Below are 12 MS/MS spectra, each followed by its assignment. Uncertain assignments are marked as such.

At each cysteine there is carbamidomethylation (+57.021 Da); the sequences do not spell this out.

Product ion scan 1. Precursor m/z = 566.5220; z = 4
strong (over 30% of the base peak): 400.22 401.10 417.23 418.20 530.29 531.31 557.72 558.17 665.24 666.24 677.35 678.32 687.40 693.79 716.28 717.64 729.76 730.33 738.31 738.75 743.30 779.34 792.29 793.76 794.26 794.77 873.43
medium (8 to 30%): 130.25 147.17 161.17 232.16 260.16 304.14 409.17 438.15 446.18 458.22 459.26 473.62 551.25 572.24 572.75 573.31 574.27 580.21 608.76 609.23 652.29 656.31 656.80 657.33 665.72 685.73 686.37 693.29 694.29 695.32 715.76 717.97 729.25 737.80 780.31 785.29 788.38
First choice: no reliable match

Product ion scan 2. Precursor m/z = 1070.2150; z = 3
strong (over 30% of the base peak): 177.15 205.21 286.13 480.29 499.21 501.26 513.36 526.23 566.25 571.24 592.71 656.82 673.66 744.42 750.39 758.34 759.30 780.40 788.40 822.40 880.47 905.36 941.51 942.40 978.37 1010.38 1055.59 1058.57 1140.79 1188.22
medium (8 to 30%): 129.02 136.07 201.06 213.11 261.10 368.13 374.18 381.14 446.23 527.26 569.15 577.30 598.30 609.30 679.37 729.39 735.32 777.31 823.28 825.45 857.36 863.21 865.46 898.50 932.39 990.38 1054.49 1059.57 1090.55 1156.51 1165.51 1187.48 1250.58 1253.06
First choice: no confident match

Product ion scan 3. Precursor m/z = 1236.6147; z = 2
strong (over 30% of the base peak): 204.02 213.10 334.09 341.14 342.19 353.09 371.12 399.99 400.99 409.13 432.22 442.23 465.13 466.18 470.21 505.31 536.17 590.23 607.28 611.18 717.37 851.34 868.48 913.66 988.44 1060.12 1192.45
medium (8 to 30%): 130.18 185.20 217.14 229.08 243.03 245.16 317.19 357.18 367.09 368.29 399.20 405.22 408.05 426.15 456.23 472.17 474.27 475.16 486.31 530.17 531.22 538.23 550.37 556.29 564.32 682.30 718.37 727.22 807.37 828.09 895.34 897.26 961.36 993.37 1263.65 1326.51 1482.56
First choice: LVEIGAPFYGVAM[Oxidation]DFEWVDIGK (strong)
Elemental formula: C117H170N24O33S
Bonds covered: 10 of 21
Assigned peaks:
185.20 → a(2)
204.02 → y(2)
213.10 → b(2)
317.19 → y(3)
342.19 → b(3)
432.22 → y(4)
531.22 → y(5)
717.37 → y(6)
993.37 → y(8)
1326.51 → y(11)
1482.56 → y(13)

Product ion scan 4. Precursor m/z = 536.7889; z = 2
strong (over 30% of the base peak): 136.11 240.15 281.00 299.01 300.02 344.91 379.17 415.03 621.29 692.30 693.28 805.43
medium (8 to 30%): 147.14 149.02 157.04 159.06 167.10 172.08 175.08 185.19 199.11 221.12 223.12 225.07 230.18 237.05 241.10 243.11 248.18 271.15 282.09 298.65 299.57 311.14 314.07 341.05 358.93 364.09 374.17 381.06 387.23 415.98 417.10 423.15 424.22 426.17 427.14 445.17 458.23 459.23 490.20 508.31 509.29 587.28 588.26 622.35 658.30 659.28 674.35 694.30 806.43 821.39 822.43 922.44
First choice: none found

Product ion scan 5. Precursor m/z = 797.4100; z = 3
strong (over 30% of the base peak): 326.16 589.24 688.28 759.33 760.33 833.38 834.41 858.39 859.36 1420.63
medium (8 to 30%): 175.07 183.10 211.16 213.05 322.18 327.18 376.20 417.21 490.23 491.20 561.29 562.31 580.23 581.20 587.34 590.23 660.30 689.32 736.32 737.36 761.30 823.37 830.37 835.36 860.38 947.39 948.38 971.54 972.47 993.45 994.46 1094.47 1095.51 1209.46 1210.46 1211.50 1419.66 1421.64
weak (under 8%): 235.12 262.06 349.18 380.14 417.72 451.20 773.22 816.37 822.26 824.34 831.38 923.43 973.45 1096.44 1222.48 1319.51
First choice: none found

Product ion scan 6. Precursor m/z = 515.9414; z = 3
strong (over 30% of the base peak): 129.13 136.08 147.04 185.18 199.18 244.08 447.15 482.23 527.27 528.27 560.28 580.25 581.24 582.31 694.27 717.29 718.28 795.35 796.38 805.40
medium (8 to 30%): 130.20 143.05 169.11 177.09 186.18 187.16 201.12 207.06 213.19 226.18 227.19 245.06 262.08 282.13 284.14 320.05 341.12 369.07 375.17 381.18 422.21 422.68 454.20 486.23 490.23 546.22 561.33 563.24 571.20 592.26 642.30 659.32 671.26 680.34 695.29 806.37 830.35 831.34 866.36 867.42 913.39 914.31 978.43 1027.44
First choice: VISGVIM[Oxidation]IHNGFDK (strong)
Elemental formula: C69H112N18O20S
Bonds covered: 7 of 13
Assigned peaks:
129.13 → y(1)-H2O
147.04 → y(1)
185.18 → a(2)
213.19 → b(2)
262.08 → y(2)
282.13 → b(3)-H2O
546.22 → y(9)^2+
560.28 → b(11)-H2O^2+
563.24 → y(5)-NH3
580.25 → y(5)
717.29 → y(6)
830.35 → y(7)

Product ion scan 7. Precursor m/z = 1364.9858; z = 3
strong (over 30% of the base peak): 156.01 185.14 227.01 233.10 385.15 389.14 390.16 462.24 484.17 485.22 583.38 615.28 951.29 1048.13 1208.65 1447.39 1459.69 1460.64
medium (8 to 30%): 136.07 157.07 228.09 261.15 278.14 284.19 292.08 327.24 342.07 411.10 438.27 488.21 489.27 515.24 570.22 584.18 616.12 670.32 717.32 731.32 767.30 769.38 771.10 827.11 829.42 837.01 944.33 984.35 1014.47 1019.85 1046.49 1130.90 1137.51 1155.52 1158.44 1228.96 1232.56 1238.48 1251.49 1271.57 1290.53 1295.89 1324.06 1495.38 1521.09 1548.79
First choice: no reliable match

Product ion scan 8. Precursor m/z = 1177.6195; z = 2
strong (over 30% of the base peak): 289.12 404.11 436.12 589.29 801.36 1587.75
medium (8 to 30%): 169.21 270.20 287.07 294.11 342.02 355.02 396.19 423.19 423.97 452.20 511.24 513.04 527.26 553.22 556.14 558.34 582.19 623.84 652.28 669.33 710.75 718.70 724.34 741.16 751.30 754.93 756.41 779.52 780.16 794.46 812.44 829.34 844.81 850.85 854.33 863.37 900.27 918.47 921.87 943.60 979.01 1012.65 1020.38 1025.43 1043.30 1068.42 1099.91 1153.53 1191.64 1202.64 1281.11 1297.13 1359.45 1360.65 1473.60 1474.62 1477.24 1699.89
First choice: no peptide assigned

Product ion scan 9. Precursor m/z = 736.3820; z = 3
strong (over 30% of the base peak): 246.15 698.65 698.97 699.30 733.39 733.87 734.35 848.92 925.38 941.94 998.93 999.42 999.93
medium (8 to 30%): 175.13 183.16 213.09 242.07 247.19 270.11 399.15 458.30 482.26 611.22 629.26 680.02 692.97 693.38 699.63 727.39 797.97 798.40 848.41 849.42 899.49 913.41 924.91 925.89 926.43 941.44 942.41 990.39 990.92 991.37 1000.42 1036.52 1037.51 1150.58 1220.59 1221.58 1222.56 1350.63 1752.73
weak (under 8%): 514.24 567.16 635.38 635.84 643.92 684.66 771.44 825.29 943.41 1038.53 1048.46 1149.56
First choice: unidentified

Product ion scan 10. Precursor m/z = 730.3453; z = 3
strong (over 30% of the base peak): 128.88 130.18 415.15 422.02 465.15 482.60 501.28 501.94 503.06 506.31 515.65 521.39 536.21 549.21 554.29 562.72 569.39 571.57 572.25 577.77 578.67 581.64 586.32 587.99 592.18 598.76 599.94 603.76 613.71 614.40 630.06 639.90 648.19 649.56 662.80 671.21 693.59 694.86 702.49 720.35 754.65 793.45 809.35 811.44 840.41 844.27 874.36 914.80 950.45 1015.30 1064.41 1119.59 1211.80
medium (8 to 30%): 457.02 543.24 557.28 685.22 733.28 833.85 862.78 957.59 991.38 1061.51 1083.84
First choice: unidentified

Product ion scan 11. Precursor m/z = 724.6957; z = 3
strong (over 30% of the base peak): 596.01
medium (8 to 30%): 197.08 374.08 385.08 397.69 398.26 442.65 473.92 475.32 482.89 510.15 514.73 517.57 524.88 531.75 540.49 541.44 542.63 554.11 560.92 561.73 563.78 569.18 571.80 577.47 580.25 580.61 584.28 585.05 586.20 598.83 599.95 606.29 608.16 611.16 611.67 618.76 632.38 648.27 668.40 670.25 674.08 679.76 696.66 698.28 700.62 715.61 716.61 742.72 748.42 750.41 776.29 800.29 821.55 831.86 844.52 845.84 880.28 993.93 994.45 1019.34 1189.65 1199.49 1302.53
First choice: unidentified

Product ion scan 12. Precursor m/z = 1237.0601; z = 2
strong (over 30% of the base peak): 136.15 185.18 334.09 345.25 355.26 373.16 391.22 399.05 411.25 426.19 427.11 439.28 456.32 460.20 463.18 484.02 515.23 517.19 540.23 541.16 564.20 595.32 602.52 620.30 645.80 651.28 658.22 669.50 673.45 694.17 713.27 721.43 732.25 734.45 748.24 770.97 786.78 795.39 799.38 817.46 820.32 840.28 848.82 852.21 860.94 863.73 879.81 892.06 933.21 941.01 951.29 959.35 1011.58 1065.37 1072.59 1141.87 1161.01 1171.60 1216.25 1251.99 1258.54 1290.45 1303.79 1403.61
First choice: not identified

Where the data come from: The sample material stems from Trichodesmium erythraeum IMS101. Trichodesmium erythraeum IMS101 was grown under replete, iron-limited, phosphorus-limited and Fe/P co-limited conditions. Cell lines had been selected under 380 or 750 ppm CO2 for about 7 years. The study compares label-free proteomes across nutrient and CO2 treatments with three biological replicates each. Sample details: strain: IMS101. Peptides were produced with trypsin as the protease. Mass spectrometer used: Orbitrap Fusion. Fragment masses are of low resolution, good to about 0.5 m/z.